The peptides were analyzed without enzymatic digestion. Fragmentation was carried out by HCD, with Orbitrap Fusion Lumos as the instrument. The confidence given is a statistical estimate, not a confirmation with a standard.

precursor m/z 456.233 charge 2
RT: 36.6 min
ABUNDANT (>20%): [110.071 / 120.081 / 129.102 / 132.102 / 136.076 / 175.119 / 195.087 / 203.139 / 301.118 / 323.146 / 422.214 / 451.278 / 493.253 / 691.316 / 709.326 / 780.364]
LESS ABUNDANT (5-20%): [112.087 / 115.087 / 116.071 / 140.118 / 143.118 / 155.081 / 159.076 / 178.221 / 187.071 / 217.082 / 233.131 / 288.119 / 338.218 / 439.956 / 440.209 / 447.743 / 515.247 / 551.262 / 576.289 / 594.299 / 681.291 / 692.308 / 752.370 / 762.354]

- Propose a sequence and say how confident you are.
  GHQVATDAL
Reliability: 0.99

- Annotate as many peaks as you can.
  y1 +L = 132.102, y2 +A = 203.139, b2 +GH = 195.087, b3 +Q = 323.146, b4 +V = 422.214, b5 +A = 493.253, b6 +T = 594.299, b7 +D = 709.326, b8 +A = 780.364, b6-H2O = 576.289, b7-H2O = 691.316, b8-H2O = 762.354, a8 = 752.370, internal DA-CO = 159.076, internal DA = 187.071, internal TD = 217.082, internal ATD = 288.119, Imm-H = 110.071

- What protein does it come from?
  RNA-splicing ligase RtcB homolog (RTCB, Q9Y3I0), residues 266 to 274.

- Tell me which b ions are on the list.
  b2, b3, b4, b5, b6, b7 and b8.

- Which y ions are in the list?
  y1 and y2.